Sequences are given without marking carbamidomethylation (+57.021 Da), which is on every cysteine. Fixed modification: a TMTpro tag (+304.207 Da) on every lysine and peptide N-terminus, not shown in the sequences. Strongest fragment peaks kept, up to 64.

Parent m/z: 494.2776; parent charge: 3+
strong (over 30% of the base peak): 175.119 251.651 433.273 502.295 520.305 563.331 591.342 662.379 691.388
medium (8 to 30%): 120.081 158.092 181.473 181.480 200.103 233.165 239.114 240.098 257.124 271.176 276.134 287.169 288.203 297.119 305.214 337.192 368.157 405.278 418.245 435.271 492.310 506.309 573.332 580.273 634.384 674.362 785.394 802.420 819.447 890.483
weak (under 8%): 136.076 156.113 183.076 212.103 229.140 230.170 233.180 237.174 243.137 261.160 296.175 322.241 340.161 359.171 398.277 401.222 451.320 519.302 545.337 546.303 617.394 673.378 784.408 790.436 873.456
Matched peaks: b2 (520.305), b3 (591.342), y5 (563.331), b1 (433.273), b2-H2O (502.295), y6 (691.388), y1 (175.119), b4 (662.379), y7-NH3 (802.420), immonium F (120.081), y6-NH3 (674.362), whole tag (305.214), y3 (435.271), b3-H2O (573.332), y7 (819.447), y2 (288.203), y2-NH3 (271.176), int. GAF (276.134), a2 (492.310), int. AQ (200.103), y4 (506.309), y8 (890.483), a1 (405.278), a4 (634.384), int. QQ (257.124), y3-NH3 (418.245), int. FL-CO (233.165), y1-NH3 (158.092), int. FL (261.160), b5 (790.436), y5-NH3 (546.303), y8-NH3 (873.456)
Peptide call: QSAAQQGAFLR
P(correct): 99%
Modified residues: only the fixed ones; Molecular formula: C58[13C]7H106N18[15N]2O19; Calculated monoisotopic mass: 1479.8119 Da; Mass error: -0.6 ppm; Matched intensity: 78%; Cleavages seen: 10 of 10; Observed mass: 1479.811 Da; Residues whose order the peaks leave open: none

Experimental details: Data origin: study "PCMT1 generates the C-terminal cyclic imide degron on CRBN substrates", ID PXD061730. Organisms in this study: Homo sapiens and Mus musculus. The sample: run type: fraction series; material: hippocampus; tmt channels: wild type and Crbn knockout mice (4 each); fraction: 10. Cleavage enzyme: trypsin. How were the spectra acquired? On Orbitrap Eclipse, using HCD.